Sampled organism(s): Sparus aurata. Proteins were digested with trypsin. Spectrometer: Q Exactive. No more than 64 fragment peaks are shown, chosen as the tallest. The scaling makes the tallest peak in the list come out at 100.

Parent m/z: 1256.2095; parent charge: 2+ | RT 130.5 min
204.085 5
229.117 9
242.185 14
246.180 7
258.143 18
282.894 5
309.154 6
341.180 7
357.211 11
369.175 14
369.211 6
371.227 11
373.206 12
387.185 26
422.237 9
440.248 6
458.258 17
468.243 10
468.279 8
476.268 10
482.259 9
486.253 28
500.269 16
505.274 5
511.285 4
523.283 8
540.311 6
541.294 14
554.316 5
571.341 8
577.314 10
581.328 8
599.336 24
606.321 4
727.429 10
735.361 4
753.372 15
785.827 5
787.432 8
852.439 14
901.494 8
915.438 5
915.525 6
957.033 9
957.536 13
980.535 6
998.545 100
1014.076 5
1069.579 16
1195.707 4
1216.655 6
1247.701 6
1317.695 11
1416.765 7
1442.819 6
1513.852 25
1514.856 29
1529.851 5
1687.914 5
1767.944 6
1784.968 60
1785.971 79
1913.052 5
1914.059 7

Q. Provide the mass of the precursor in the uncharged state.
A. The neutral mass is 2510.404 Da, from (m/z − 1.00728) × 2.

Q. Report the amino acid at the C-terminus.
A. K = lysine.

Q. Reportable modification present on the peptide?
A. Negative.

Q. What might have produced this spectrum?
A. VETGVLKPGTLVTFAPPNLTTEVK, very strong, 99%

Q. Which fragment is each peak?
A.
- 229.12: b2
- 242.19: int(LK)
- 246.18: y2
- 258.14: int(TGV)
- 309.15: int(PPN)
- 357.21: y3-H2O
- 369.18: b4-H2O
- 369.21: int(PGTL)
- 371.23: int(TGVL)
- 387.19: b4
- 422.24: int(PPNL)
- 458.26: y4-H2O
- 468.24: b5-H2O
- 468.28: int(PGTLV)
- 476.27: y4
- 486.25: b5
- 523.28: int(PPNLT)
- 571.34: a6
- 577.31: y5
- 581.33: b6-H2O
- 599.34: b6
- 727.43: b7
- 901.49: y8
- 957.03: y18 2+
- 957.54: y18 2+ isotope
- 980.54: y9-H2O
- 998.55: y9
- 1069.58: y10
- 1216.66: y11
- 1317.70: y12
- 1416.77: y13
- 1442.82: b14
- 1513.85: b15
- 1514.86: b15 isotope
- 1529.85: y14
- 1687.91: y16
- 1767.94: y17-NH3
- 1784.97: y17
- 1785.97: y17 isotope
- 1913.05: y18
- 1914.06: y18 isotope

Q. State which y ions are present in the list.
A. y2, y4, y5, y8, y9, y10, y11, y12, y13, y14, y16, y17 and y18.

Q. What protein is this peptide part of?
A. Elongation factor 1-alpha (LOC115578801, A0A671YY60), residues 267 to 290.

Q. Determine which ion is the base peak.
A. At m/z 998.545: y9, corresponding to the last 9 residues (PPNLTTEVK), charge 1+.